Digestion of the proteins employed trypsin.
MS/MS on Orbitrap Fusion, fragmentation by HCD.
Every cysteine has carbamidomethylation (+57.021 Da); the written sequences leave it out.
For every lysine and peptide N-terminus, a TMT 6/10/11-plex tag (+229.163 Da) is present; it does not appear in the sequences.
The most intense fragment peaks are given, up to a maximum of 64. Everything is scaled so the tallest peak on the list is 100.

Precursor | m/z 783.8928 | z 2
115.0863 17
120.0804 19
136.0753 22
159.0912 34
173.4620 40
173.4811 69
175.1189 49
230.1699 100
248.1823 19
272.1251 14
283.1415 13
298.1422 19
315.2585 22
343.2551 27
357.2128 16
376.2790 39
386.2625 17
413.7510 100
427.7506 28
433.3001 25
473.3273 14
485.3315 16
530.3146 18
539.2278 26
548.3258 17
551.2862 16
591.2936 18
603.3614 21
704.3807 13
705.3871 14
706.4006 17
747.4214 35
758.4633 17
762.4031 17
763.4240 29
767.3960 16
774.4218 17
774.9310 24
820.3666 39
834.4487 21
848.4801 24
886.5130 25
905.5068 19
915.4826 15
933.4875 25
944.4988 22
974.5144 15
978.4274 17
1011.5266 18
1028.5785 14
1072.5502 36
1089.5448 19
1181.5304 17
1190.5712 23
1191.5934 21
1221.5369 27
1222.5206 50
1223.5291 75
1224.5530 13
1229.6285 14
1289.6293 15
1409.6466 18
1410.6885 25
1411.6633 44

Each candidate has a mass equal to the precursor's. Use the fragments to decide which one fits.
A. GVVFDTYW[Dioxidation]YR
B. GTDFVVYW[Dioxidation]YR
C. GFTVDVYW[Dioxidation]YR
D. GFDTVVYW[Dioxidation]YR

Option A. Matched b and y ions per candidate: 9 for A, 4 for B, 4 for C and 4 for D.

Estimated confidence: good
Identified fragments: {"120.0804": "immonium F", "136.0753": "immonium Y", "159.0912": "immonium W", "175.1189": "y1", "230.1699": "intact tag", "386.2625": "b2", "485.3315": "b3", "539.2278": "y3-NH3", "747.4214": "b5", "820.3666": "y5", "848.4801": "b6", "1011.5266": "b7", "1181.5304": "y8", "1229.6285": "b8"}